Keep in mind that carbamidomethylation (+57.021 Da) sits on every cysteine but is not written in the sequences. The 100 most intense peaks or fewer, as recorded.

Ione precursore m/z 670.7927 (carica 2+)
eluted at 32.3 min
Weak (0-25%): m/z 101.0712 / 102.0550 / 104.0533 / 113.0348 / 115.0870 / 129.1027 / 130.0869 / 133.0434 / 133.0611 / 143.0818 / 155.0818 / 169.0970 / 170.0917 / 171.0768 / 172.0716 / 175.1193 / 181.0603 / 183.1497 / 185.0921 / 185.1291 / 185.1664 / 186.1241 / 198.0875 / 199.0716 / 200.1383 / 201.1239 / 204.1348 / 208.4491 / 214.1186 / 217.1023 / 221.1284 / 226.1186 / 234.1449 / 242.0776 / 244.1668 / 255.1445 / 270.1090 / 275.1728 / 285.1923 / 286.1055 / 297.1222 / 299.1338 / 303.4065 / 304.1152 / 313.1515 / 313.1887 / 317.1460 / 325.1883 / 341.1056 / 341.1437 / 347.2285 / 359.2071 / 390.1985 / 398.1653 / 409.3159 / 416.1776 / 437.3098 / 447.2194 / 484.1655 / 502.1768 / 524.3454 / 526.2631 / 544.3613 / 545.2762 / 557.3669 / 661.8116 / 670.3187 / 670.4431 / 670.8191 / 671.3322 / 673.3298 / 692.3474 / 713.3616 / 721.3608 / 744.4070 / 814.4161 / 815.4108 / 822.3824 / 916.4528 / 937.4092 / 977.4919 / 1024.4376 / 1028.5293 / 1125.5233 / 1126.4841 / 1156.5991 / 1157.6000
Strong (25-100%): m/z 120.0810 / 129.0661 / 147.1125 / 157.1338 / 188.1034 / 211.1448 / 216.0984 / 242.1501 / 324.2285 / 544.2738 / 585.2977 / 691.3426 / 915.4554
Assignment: TNTSDMFPGDAGK (0.99)
Monoisotopic mass: 1339.5714 Da; Mass error: -0.4 ppm; Intensity explained: 43%; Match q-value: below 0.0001; Protein's organism: Felis catus; Neutral mass: 1339.571 Da
Assignments: 104.0533 imm. M, 120.0810 imm. F, 129.1027 y1-H2O, 130.0869 y1-NH3, 147.1125 y1, 186.1241 y2-H2O, 188.1034 a2, 198.0875 b2-H2O, 199.0716 b2-NH3, 204.1348 y2, 216.0984 b2, 217.1023 b2 isotope, 270.1090 int PGD, 275.1728 y3, 286.1055 int TSD-H2O, 299.1338 b3-H2O, 304.1152 int TSD, 317.1460 b3, 341.1437 int PGDA, 390.1985 y4, 398.1653 int PGDAG, 447.2194 y5, 502.1768 b5-NH3, 526.2631 y6-H2O, 544.2738 y6, 545.2762 y6 isotope, 673.3298 y7-H2O, 691.3426 y7, 692.3474 y7 isotope, 822.3824 y8, 937.4092 y9, 1024.4376 y10

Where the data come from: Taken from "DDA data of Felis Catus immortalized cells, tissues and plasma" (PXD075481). Source species: Felis catus. The sample: material: brain tissue; health: healthy. Protease used: trypsin. Which instrument and fragmentation? Q Exactive HF and HCD.